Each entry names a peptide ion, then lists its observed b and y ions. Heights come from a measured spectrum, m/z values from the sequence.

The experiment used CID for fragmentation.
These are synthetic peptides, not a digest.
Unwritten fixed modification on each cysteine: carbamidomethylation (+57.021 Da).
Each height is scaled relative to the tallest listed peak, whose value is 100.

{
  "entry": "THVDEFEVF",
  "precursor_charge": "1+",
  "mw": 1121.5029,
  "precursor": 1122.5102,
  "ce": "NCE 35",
  "Mz": [453.209, 582.252, 729.320, 858.363, 884.404, 957.431],
  "relInt": [2, 5, 11, 33, 2, 100],
  "label": ["b4", "b5", "b6", "b7", "y7", "b8"]
}

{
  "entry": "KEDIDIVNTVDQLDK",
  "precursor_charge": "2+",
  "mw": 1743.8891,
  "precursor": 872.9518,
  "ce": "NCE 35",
  "Mz": [258.145, 262.140, 373.172, 375.224, 486.256, 503.282, 514.767, 572.814, 601.283, 618.309, 685.844, 714.367, 717.378, 742.386, 799.899, 808.904, 813.435, 818.425, 927.478, 932.468, 1028.526, 1031.537, 1127.594, 1144.621, 1242.621, 1259.648, 1370.680, 1372.732, 1483.764, 1487.759, 1598.791, 1616.801],
  "relInt": [5, 5, 14, 7, 33, 33, 1, 4, 47, 33, 3, 40, 15, 3, 4, 4, 51, 31, 12, 86, 10, 100, 27, 69, 60, 65, 10, 27, 14, 25, 21, 23],
  "label": ["b2", "y2", "b3", "y3", "b4", "y4", "b9++", "y10++", "b5", "y5", "b12++", "b6", "y6", "b13++", "b14++", "y14++", "b7", "y7", "b8", "y8", "b9", "y9", "b10", "y10", "b11", "y11", "b12", "y12", "b13", "y13", "b14", "y14"]
}

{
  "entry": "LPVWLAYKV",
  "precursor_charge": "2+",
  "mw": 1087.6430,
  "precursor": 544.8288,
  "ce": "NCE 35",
  "Mz": [211.144, 246.181, 310.213, 409.245, 439.760, 480.282, 486.289, 488.287, 496.292, 593.366, 609.376, 680.413, 779.445, 843.476, 878.513, 971.571, 975.566],
  "relInt": [7, 10, 7, 10, 7, 19, 25, 100, 13, 17, 10, 11, 29, 41, 20, 11, 10],
  "label": ["b2", "y2", "b3", "y3", "y7++", "y4", "b8++", "y8++", "b4", "y5", "b5", "b6", "y6", "b7", "y7", "b8", "y8"]
}

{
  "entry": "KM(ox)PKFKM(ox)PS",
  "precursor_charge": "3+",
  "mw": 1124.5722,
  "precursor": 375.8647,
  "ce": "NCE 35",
  "Mz": [203.103, 313.154, 350.138, 462.246, 478.233, 499.246, 501.285, 510.772],
  "relInt": [50, 100, 75, 50, 25, 50, 25, 50],
  "label": ["y2", "y5++", "y3", "b7++", "y4", "y8++", "b4", "b8++"]
}

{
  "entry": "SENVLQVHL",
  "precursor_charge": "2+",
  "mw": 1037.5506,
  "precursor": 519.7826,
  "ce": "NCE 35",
  "Mz": [217.082, 269.161, 331.125, 368.229, 411.745, 430.193, 454.235, 476.267, 496.288, 543.277, 609.372, 671.336, 708.440, 770.404, 822.483, 907.463],
  "relInt": [19, 14, 15, 22, 13, 47, 11, 1, 47, 21, 100, 11, 17, 10, 51, 1],
  "label": ["b2", "y2", "b3", "y3", "y7++", "b4", "b8++", "y8++", "y4", "b5", "y5", "b6", "y6", "b7", "y7", "b8"]
}

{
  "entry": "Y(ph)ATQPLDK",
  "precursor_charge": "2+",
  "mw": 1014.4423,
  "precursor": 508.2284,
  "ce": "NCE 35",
  "Mz": [147.113, 262.140, 315.074, 351.195, 375.224, 416.122, 472.277, 544.180, 600.335, 701.383, 754.317, 772.420, 869.344],
  "relInt": [2, 8, 30, 1, 1, 24, 100, 23, 17, 40, 8, 2, 12],
  "label": ["y1", "y2", "b2", "y6++", "y3", "b3", "y4", "b4", "y5", "y6", "b6", "y7", "b7"]
}

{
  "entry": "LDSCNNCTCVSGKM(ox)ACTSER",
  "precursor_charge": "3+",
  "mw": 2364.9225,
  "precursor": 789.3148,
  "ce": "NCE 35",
  "Mz": [316.150, 391.194, 435.676, 476.181, 492.241, 499.723, 528.234, 571.750, 590.224, 621.284, 652.272, 701.300, 704.267, 723.309, 748.800, 751.823, 831.839, 857.836, 864.297, 870.344, 888.860, 937.852, 945.882, 965.345, 998.439, 1025.897, 1031.891, 1055.461, 1069.413, 1096.413, 1125.376, 1126.927, 1142.493, 1224.444, 1311.476, 1368.498],
  "relInt": [4, 6, 3, 6, 7, 4, 34, 30, 10, 9, 14, 46, 7, 27, 13, 70, 57, 9, 4, 23, 73, 10, 100, 6, 1, 53, 6, 4, 94, 4, 3, 33, 3, 4, 4, 1],
  "label": ["b3", "y3", "y7++", "b4", "y4", "y8++", "y9++", "y10++", "b5", "y11++", "y5", "y12++", "b6", "y6", "b13++", "y13++", "y14++", "b15++", "b7", "y7", "y15++", "b16++", "y16++", "b8", "y8", "y17++", "b18++", "y9", "y18++", "b19++", "b9", "y19++", "y10", "b10", "b11", "b12"]
}

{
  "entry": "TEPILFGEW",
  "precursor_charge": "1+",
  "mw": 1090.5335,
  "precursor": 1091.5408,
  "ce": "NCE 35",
  "Mz": [334.140, 538.230, 554.318, 651.314, 701.387, 758.408, 861.451, 887.451],
  "relInt": [1, 7, 9, 18, 23, 10, 100, 63],
  "label": ["y2", "y4", "b5", "y5", "b6", "b7", "y7", "b8"]
}

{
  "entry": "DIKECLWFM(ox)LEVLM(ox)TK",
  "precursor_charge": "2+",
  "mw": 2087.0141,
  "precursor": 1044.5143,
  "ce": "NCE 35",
  "Mz": [395.196, 486.256, 508.280, 607.348, 646.286, 736.391, 741.344, 759.371, 849.475, 866.411, 920.938, 930.459, 945.450, 971.462, 987.001, 996.510, 1092.518, 1143.579, 1239.554, 1329.658, 1352.638, 1442.742, 1481.680, 1580.749, 1602.773, 1693.833, 1731.815],
  "relInt": [12, 16, 16, 16, 8, 20, 8, 20, 16, 16, 4, 56, 32, 8, 100, 28, 12, 52, 12, 64, 12, 12, 20, 16, 24, 16, 16],
  "label": ["y3", "b4", "y4", "y5", "b5", "y6", "b11++", "b6", "y7", "y13++", "b14++", "y14++", "b7", "b15++", "y15++", "y8", "b8", "y9", "b9", "y10", "b10", "y11", "b11", "b12", "y12", "b13", "y13"]
}

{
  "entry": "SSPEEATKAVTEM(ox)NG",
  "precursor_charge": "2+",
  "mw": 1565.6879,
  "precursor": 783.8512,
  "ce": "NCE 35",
  "Mz": [337.118, 401.167, 466.160, 483.732, 500.751, 530.209, 551.275, 567.208, 583.772, 601.246, 615.796, 648.293, 666.276, 689.314, 696.819, 702.294, 737.313, 740.335, 746.335, 830.389, 865.408, 901.426, 966.456, 1000.495, 1037.493, 1101.542, 1166.536, 1230.585, 1377.620],
  "relInt": [14, 3, 7, 2, 2, 4, 3, 58, 3, 4, 1, 4, 11, 21, 92, 11, 33, 9, 12, 14, 10, 15, 10, 100, 5, 33, 2, 18, 5],
  "label": ["y3", "b4", "y4", "y9++", "b10++", "b5", "b11++", "y5", "y11++", "b6", "b12++", "y12++", "y6", "b13++", "y13++", "b7", "y7", "y14++", "b14++", "b8", "y8", "b9", "y9", "b10", "y10", "b11", "y11", "b12", "b13"]
}

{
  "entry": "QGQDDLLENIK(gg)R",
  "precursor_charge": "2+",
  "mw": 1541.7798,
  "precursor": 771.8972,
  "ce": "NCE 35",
  "Mz": [314.146, 417.257, 429.173, 443.759, 500.301, 530.341, 544.200, 557.814, 615.328, 644.384, 657.284, 679.357, 707.868, 773.426, 886.510, 899.411, 999.595, 1013.453, 1114.621, 1126.537, 1229.648, 1357.707, 1368.675],
  "relInt": [2, 51, 4, 2, 5, 25, 5, 15, 7, 100, 5, 7, 11, 11, 75, 6, 36, 2, 21, 3, 7, 1, 5],
  "label": ["b3", "y2", "b4", "y6++", "y7++", "y3", "b5", "y8++", "y9++", "y4", "b6", "y10++", "y11++", "y5", "y6", "b8", "y7", "b9", "y8", "b10", "y9", "y10", "b11"]
}